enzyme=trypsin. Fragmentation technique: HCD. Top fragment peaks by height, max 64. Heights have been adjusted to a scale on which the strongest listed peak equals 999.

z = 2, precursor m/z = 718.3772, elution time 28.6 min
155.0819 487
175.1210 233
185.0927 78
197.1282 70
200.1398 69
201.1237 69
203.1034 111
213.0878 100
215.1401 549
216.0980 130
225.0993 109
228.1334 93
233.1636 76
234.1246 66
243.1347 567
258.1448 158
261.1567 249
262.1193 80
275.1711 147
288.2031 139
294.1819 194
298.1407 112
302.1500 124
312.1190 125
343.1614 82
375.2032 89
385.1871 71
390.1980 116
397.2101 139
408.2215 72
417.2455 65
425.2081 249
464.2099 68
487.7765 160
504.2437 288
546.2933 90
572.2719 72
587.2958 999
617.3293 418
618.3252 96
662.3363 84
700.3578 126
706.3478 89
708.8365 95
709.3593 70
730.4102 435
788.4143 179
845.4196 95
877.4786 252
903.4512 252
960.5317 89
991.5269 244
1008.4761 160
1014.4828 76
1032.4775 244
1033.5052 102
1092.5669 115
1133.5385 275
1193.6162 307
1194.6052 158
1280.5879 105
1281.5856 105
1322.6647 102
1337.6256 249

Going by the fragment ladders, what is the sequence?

The precursor ion (m/z 718.3772, charge 2+) has a neutral mass of 1434.740 Da.

y ions: C-terminus first, starting mass water plus a proton (19.018):
y2 275.1711: +256.1533 = a mass that would fit K + Q
y3 390.1980: +115.0269 = D
y4 504.2437: +114.0457 = N
y5 617.3293: +113.0856 = L/I
y6 730.4102: +113.0809 = L/I
y7 877.4786: +147.0684 = F
y8 991.5269: +114.0483 = N
y9 1092.5669: +101.0400 = T
y10 1193.6162: +101.0493 = T
y11 1322.6647: +129.0485 = E
From the end of the y ladder to the whole peptide (MH+): 113.08 = L/I

In the b series, reading runs from the N-terminus and begins at a proton (1.007):
b2 243.1347: +242.1274 = a mass that would fit E + L/I, or K + N
b(n) 706.3478: +463.2131 = a gap, left open

That gives LETTNFLLND{256.1533}; these steps do not settle the rest. Leu and Ile weigh the same, so both are written L.

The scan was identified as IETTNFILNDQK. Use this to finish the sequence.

256.1533 = QK (calculated 256.154)
The peptide's calculated mass is 1434.735 Da.

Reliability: near certain
Fragment ions:
215.1401  a_2+
243.1347  b_2+
258.1448  y_2-NH3+
275.1711  y_2+
343.1614  int LND
375.2032  int NFI
390.1980  y_3+
504.2437  y_4+
617.3293  y_5+
706.3478  b_6+
709.3593  precursor-H2O++
730.4102  y_6+
877.4786  y_7+
991.5269  y_8+
1092.5669  y_9+
1193.6162  y_10+
1322.6647  y_11+